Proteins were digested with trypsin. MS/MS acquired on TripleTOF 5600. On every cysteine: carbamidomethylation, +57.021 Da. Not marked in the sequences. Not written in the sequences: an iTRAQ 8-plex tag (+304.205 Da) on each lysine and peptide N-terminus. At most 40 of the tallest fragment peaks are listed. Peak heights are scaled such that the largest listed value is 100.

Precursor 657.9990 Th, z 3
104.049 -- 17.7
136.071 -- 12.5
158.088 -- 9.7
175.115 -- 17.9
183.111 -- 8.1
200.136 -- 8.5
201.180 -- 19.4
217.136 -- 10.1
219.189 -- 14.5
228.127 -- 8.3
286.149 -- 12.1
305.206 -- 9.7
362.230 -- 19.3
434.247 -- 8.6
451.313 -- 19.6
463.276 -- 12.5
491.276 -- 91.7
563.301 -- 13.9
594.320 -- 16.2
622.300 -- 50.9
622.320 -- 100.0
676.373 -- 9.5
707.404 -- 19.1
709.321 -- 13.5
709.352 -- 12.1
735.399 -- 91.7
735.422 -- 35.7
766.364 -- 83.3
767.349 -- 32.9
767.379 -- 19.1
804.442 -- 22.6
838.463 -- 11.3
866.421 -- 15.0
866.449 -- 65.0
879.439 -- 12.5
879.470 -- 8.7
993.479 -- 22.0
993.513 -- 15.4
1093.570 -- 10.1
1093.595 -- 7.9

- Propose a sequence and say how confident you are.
  GEMLMLNIGSMSTGAR (very strong)

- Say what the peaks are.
  y3-17	286.149
b1	362.230
a2	463.276
b2	491.276
a3	594.320
y6	622.300
b3	622.320
a4	707.404
y7	709.321
b4	735.399
y8	766.364
b5	866.449
y9	879.439
y10	993.479
b7	1093.570

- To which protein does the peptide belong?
  protein-synthesizing GTPase (Ahy_A03g010985, A0A445DP66), residues 393 to 408.

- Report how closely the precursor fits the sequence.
  A theoretical m/z of 658.0038 puts the error at -7.2 ppm.

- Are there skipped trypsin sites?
  The peptide contains none.

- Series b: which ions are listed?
  b1, b2, b3, b4, b5 and b7.